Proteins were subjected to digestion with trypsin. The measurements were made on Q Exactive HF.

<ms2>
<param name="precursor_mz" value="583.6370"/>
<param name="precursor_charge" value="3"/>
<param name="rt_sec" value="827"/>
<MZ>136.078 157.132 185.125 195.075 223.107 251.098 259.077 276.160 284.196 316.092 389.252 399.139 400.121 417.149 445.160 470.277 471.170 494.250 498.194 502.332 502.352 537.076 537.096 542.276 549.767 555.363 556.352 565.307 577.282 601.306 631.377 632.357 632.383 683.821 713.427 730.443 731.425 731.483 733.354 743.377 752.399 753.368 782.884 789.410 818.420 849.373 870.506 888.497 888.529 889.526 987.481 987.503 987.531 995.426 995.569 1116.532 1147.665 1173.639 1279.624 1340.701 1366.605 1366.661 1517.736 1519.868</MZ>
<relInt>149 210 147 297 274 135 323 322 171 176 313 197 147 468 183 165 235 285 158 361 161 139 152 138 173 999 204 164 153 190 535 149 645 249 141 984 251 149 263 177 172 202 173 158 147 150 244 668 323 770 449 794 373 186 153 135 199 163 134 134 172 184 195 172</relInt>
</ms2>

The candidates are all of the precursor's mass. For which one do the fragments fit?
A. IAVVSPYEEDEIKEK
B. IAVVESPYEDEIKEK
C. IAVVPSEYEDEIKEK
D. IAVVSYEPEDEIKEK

Which one? D, IAVVSYEPEDEIKEK.

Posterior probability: 0.99
Ion assignments: 276.160 [y2 +EK], 987.503 [y8], 494.250 [y8 2+], 1116.532 [y9 +E], 1279.624 [y10 +Y], 1366.661 [y11 +S], 683.821 [y11 2+], 733.354 [y12 2+ +V], 782.884 [y13 2+ +V], 818.420 [y14 2+ +A], 185.125 [b2 +IA], 284.196 [b3 +V], 549.767 [y9-H2O 2+], 157.132 [a2], 471.170 [internal-EPED], 136.078 [Y immonium]